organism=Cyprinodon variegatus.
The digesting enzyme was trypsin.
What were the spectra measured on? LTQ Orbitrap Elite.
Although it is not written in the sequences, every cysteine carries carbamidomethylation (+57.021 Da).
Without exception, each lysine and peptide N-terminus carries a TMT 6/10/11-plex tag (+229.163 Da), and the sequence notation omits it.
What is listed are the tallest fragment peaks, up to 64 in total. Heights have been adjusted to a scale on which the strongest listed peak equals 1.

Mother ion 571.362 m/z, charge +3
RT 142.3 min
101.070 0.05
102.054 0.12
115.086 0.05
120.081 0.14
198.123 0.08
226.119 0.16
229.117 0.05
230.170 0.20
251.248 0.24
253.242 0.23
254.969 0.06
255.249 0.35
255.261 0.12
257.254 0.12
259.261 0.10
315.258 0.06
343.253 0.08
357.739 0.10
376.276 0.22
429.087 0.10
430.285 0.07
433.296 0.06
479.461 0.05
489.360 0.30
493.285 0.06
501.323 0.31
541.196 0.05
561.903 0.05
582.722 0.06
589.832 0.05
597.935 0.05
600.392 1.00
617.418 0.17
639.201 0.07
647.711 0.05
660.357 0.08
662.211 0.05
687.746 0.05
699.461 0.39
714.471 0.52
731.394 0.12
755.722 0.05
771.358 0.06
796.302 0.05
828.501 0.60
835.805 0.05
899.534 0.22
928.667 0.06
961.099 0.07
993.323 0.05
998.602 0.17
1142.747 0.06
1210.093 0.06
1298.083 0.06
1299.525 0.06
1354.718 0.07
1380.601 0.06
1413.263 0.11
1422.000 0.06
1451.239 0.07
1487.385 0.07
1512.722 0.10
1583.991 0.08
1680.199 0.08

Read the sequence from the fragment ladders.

With m/z 571.362 and charge 3+, the precursor has a neutral mass of 1711.064 Da.

y ions in order from the C-terminus, measured from water plus a proton (19.018):
y1 376.276: +357.258 = K(+229.16)
y2 489.360: +113.084 = L/I
y3 617.418: +128.058 = Q
y4 714.471: +97.053 = P
MH+ exceeds the last y ion by 997.60, corresponding to a gap that this step does not resolve

Reading the b ions from the N-terminus, with a proton (1.007) as the start:
b1 343.253: +342.246 = L/I with the terminal +229.16
b2 430.285: +87.032 = S
b3 501.323: +71.038 = A
b4 600.392: +99.069 = V
b5 699.461: +99.069 = V
b6 828.501: +129.040 = E
b7 899.534: +71.033 = A
b8 998.602: +99.068 = V

The peptide matched here is ISAVVEAVPQLK; its mass is calculated as 1711.065 Da. Note that the steps do not separate L from I.

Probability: 0.99
Annotation: 101.070 = immonium Q, 102.054 = immonium E, 198.123 = int. PQ-CO, 226.119 = int. PQ, 229.117 = int. VE, 230.170 = cleaved tag, 315.258 = a1, 343.253 = b1, 357.739 = y4²⁺, 376.276 = y1, 430.285 = b2, 489.360 = y2, 501.323 = b3, 600.392 = b4, 617.418 = y3, 699.461 = b5, 714.471 = y4, 828.501 = b6, 899.534 = b7, 998.602 = b8